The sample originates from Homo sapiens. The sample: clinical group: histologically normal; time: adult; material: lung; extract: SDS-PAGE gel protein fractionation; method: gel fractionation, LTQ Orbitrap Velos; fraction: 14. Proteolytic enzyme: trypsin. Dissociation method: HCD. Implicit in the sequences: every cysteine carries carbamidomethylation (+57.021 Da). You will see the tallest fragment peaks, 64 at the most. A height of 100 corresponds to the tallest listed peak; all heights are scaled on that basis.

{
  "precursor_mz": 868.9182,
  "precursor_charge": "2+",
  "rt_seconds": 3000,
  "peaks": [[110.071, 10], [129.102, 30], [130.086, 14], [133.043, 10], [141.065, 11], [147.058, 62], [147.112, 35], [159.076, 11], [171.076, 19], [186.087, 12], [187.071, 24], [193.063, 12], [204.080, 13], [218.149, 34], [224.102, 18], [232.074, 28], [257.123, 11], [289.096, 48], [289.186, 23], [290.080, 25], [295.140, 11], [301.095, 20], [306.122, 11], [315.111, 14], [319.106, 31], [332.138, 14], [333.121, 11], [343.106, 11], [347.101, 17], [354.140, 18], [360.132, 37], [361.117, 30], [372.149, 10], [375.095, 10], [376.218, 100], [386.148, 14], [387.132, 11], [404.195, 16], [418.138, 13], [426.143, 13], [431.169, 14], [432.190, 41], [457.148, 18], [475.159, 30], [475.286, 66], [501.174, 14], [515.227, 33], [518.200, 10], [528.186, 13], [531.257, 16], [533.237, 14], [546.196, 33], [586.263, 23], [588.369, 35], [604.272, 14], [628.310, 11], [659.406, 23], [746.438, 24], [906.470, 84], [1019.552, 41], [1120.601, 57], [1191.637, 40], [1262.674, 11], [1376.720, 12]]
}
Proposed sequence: [Carbamyl]-ADMGGAATICSAIVSAAK
ID confidence: near certain
PTMs: carbamylation on the N-terminus | Elemental formula: C70H121N21O26S2 | Theoretical neutral mass: 1735.8233 Da | Explained intensity: 61% | Protein: Cytosol aminopeptidase (LAP3, P28838) | Position in protein: 304-321 | Organism: Homo sapiens | Order taken from the database: A1-M3
Ions assigned:
y1-H2O: 129.102
y1-NH3: 130.086
Imm-C(cam): 133.043
int. SA-H2O: 141.065
y1: 147.112
int. SA: 159.076
int. GGA: 186.087
y2: 218.149
int. GGAA: 257.123
y3: 289.186
int. CSA-H2O: 301.095
int. CSA: 319.106
a3: 333.121
b3-H2O: 343.106
b3: 361.117
y4: 376.218
b4: 418.138
int. ICSA: 432.190
b5-H2O: 457.148
b5: 475.159
y5: 475.286
a6: 518.200
b6-H2O: 528.186
b6: 546.196
y6: 588.369
y7: 659.406
y8: 746.438
y9: 906.470
y10: 1019.552
y11: 1120.601
y12: 1191.637
y13: 1262.674
y15: 1376.720